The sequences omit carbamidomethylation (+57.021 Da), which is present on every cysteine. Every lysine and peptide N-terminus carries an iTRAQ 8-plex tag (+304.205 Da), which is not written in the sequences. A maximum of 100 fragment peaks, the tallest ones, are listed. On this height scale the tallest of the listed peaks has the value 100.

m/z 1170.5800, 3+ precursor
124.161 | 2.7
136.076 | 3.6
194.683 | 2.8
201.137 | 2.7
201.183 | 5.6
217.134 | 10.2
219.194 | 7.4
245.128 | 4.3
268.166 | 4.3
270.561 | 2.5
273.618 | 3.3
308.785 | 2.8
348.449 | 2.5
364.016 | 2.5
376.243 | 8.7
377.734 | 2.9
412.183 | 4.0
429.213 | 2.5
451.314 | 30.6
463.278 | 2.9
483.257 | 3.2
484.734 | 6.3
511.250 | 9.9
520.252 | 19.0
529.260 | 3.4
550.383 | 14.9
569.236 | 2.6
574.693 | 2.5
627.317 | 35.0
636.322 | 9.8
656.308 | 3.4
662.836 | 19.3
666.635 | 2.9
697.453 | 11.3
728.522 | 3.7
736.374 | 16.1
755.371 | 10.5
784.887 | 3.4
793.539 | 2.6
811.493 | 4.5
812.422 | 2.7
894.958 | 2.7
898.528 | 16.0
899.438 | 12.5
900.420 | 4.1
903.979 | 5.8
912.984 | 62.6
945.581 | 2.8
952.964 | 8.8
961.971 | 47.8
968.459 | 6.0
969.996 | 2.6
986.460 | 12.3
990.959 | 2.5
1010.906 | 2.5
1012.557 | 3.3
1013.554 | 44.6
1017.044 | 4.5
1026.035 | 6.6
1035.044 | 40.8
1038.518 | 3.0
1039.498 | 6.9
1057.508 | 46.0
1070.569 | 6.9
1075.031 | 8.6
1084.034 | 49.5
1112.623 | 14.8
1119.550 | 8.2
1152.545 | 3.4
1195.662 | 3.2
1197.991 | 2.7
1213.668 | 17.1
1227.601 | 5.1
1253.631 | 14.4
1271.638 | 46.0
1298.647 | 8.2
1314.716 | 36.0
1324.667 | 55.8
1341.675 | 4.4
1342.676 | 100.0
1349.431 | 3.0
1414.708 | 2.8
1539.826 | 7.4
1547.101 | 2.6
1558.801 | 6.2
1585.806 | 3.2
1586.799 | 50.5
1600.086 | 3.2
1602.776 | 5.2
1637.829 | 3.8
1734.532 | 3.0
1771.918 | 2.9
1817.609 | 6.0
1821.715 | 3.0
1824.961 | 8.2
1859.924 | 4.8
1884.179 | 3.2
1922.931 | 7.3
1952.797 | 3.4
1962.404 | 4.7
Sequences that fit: no reliable match

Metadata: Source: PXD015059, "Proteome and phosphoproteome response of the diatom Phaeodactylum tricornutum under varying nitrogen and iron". The sample is from Phaeodactylum tricornutum. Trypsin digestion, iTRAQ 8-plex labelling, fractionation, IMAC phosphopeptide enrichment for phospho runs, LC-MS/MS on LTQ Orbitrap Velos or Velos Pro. Sample details: material: cells; fraction: fraction 2. What were the spectra measured on? LTQ Orbitrap Velos.